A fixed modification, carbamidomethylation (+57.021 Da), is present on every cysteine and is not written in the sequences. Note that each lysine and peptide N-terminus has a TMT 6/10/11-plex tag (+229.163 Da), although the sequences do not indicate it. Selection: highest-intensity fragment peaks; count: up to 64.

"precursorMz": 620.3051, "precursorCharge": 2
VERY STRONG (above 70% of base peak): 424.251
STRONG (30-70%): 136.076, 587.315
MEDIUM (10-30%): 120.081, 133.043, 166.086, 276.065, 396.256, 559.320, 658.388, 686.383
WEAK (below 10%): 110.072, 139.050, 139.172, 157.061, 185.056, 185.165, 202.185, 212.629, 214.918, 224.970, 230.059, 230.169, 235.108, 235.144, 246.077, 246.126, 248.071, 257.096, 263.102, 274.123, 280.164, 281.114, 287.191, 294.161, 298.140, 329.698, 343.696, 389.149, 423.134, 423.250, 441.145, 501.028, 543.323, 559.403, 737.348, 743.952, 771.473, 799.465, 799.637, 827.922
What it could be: {"GHYVLCDF": 0.99}
PTMs: only the fixed ones
Error: -0.0 ppm
Share of listed intensity explained: 87%
Bond coverage: 7 of 7
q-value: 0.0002
Source protein: AP2-associated protein kinase 1 (AAK1, Q2M2I8)
Location: 188-195
Identified fragments:
110.072: Imm-H
120.081: Imm-F
133.043: Imm-C(cam)
136.076: Imm-Y
166.086: y1
230.169: cleaved tag
246.126: internal-LC-CO
248.071: internal-CD-CO
263.102: y2-H2O
274.123: internal-LC
276.065: internal-CD
281.114: y2
287.191: b1
343.696: b4(2+)
389.149: internal-LCD
396.256: a2
423.134: y3-H2O
424.251: b2
441.145: y3
559.320: a3
587.315: b3
658.388: a4
686.383: b4
771.473: a5
799.465: b5

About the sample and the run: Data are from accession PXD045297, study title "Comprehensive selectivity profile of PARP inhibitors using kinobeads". Sample from Homo sapiens. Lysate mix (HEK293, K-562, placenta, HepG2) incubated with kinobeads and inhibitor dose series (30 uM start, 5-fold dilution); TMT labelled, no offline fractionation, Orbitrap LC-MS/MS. Recorded for this sample: material: lysate mix of HEK293, K-562, HepG2 cells and placenta; method: kinobeads pull-down, TMT labelled. The proteins had been digested by trypsin.